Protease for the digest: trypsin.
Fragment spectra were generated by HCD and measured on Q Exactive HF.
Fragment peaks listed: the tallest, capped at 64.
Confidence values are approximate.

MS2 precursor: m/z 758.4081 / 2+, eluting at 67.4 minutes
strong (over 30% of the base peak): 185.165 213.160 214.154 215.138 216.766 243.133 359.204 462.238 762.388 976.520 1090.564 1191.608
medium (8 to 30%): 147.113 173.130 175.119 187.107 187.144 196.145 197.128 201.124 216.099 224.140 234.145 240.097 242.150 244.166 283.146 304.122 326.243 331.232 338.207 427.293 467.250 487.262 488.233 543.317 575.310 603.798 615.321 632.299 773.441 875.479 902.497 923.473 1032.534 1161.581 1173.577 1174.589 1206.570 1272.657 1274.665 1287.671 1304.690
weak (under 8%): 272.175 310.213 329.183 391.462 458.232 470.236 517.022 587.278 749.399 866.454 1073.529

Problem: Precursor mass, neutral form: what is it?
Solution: M = (m/z − 1.00728) × 2 = 1514.802 Da.

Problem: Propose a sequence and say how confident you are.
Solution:
- QILESELQIPMSK (prob. 99%)

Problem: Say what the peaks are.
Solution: 147.113 -> y1; 234.145 -> y2; 462.238 -> y4; 1032.534 -> y9; 1161.581 -> y10; 1274.665 -> y11; 242.150 -> b2; 224.140 -> b2-H2O; 338.207 -> b3-NH3; 467.250 -> b4-NH3; 214.154 -> a2; 749.399 -> p-H2O++

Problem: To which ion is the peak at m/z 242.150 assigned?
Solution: That's b2 at m/z 242.150, in other words the first 2 residues (QI), charge 1+.

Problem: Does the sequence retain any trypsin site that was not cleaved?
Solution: None present.

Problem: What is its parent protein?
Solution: Fas associated factor 1 (FAF1, A0A3Q1MGZ7), residues 127 to 139.